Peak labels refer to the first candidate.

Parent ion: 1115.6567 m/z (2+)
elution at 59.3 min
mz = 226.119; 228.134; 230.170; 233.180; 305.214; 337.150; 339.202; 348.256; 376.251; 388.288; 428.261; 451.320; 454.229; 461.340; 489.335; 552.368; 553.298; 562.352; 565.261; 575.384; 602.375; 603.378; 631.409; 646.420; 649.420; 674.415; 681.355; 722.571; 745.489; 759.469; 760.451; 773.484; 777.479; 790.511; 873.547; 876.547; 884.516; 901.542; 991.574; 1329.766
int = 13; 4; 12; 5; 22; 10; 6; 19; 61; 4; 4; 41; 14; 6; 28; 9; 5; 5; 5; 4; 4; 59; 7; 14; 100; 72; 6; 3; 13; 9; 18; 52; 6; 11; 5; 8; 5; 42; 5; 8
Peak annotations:
649.42,y3+
674.42,b4+
376.25,b1+
603.38,b3+
773.48,b5+
901.54,b6+
451.32,y1+
489.34,b2+
305.21,whole tag
348.26,a1+
760.45,y4-NH3+
454.23,internal PQLD
646.42,a4+
745.49,a5+
226.12,internal QP
552.37,y2+
759.47,y4-H2O+
876.55,y5+
1329.77,y9+
631.41,y3-H2O+
339.20,internal PQL
777.48,y4+
681.36,internal PQLDVQ
461.34,a2+
553.30,internal PQLDV
991.57,y6+
884.52,b6-NH3+
873.55,a6+
228.13,internal LN
575.38,a3+
Interpretation: (tmtpro)-ALNAVQPQLDVQPTK(tmtpro)
Probability: 99%
Molecular formula: C87[13C]14H170N22[15N]4O29
Monoisotopic mass: 2229.2978 Da
Precursor mass error: +0.5 ppm
Explained intensity: 91%
Backbone bonds with an ion: 12 of 14
Source protein: Lipoyl amidotransferase LIPT1, mitochondrial (Lipt1, A0A8I5ZRJ8)
Protein's organism: Rattus norvegicus
Precursor neutral mass: 2229.299 Da
Order not fixed by the main ion series: P7-L9

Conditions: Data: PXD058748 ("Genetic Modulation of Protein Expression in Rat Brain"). The sample under study is from Rattus norvegicus. Experimental condition: material: whole brain. Proteins were proteolysed with trypsin. Setup: Orbitrap Fusion, HCD.